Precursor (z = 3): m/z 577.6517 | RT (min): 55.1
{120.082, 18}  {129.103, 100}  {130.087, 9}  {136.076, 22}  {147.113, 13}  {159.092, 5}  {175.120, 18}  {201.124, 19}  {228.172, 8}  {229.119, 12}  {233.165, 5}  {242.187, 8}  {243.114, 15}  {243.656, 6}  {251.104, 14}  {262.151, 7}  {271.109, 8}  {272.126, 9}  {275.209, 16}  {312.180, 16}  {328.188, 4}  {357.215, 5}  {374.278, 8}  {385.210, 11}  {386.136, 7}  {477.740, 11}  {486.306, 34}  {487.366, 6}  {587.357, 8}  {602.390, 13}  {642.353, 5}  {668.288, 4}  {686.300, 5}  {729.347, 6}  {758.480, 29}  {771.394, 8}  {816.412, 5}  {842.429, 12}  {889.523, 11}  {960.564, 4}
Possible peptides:
1. LKLDGDEAMGVDIVKK | 0.99
Modified residues: none | Error: +2.8 ppm | Cleavages seen: 10 of 15 | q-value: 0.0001
Peak annotations: 147.113 [y1 +K], 275.209 [y2 +K], 374.278 [y3 +V], 487.366 [y4 +I], 602.390 [y5 +D], 758.480 [y7 +GV], 889.523 [y8 +M], 960.564 [y9 +A], 242.187 [b2 +LK], 642.353 [b6], 771.394 [b7 +E], 842.429 [b8 +A], 129.103 [y1-H2O], 130.087 [y1-NH3], 272.126 [GVD internal], 328.188 [VDI internal], 357.215 [KLD internal], 385.210 [GVDI internal]

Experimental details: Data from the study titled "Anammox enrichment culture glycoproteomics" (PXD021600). Species listed for the study: Candidatus Kuenenia stuttgartensis and Candidatus Brocadia sapporoensis. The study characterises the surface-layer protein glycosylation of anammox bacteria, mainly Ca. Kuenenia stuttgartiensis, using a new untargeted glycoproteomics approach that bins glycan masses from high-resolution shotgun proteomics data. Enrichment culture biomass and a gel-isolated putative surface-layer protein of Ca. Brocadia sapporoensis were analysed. The sample: material: enrichment culture biomass. Digested with trypsin. Note that the data were acquired on Q Exactive with HCD fragmentation.